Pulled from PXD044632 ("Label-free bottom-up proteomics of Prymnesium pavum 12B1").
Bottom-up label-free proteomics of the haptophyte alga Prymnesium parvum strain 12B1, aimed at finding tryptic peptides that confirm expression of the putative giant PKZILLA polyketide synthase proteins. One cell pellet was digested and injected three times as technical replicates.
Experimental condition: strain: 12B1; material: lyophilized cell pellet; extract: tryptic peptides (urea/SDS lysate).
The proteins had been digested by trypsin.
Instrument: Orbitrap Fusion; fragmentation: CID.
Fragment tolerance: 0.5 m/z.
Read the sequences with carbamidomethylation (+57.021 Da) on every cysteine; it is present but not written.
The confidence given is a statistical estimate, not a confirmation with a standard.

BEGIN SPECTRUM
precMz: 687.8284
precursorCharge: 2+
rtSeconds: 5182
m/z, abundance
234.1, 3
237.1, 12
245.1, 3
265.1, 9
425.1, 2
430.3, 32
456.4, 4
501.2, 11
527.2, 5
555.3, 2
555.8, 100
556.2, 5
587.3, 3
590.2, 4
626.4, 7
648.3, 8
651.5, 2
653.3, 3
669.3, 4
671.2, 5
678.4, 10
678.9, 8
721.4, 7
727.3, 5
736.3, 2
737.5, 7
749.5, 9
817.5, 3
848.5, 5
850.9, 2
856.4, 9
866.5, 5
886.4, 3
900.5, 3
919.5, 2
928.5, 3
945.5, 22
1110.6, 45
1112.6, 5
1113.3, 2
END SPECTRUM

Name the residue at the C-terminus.
Lysine, written K.

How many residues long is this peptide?
11 residues.

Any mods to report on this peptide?
No.

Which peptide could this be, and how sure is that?
TYPFEFTNVEK
How sure: very high, 99%

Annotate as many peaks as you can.
555.8  y9++
1110.6  y9+
237.1  a2+
265.1  b2+
678.9  p-H2O++
737.5  y6+
866.5  y7+
848.5  y7-H2O+
590.2  y5+
886.4  b7+

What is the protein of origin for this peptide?
Vacuolar protein sorting-associated protein 26 (AB1Y20_009644, A0AB34K544), residues 109 to 119.

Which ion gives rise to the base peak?
m/z 555.8 is y9++: the last 9 residues (PFEFTNVEK), charge 2+.

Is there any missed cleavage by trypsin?
Zero.